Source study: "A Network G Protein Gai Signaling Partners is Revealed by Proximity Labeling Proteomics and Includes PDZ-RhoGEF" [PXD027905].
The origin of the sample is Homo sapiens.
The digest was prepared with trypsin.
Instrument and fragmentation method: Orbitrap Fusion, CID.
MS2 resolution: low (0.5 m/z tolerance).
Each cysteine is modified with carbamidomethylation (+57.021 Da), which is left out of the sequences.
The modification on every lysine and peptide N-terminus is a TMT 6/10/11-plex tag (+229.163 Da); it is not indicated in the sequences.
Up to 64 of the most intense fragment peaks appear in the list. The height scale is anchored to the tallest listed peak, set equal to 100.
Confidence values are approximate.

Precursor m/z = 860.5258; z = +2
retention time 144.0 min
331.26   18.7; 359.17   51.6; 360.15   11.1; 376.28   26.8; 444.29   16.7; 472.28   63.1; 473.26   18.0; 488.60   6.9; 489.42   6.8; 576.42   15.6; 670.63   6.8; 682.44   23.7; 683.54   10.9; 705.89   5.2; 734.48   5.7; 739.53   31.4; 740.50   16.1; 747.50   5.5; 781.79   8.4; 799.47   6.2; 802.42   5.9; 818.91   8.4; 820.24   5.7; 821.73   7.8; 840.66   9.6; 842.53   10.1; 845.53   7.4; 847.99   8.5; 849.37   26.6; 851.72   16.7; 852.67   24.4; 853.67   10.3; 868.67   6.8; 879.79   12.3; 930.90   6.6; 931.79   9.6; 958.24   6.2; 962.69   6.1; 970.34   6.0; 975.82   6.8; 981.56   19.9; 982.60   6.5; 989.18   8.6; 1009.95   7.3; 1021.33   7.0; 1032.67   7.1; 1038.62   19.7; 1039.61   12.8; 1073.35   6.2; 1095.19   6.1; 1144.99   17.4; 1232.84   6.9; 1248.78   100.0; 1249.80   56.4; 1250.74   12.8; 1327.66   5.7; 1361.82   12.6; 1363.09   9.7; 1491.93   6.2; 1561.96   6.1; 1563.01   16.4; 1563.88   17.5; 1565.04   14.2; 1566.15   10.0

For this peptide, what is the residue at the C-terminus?
K, that is, lysine.

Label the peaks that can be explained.
331.26 a1, 359.17 b1, 360.15 b1 13C, 376.28 y1, 444.29 a2, 472.28 b2, 473.26 b2 13C, 489.42 y2, 576.42 y3, 682.44 b4, 683.54 b4 13C, 739.53 y4, 740.50 y4 13C, 851.72 precursor-H2O^2, 852.67 y5, 853.67 y5 13C, 868.67 b5, 981.56 b6, 982.60 b6 13C, 1038.62 y6, 1039.61 y6 13C, 1248.78 y8, 1249.80 y8 13C, 1361.82 y9

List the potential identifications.
EIPLWIYSLK
Assignment confidence: high, 99%
Not ruled out: none

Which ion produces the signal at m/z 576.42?
At m/z 576.42 the ion is y3, which denotes the last 3 residues (SLK), charge 1+.

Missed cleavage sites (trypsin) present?
No missed sites.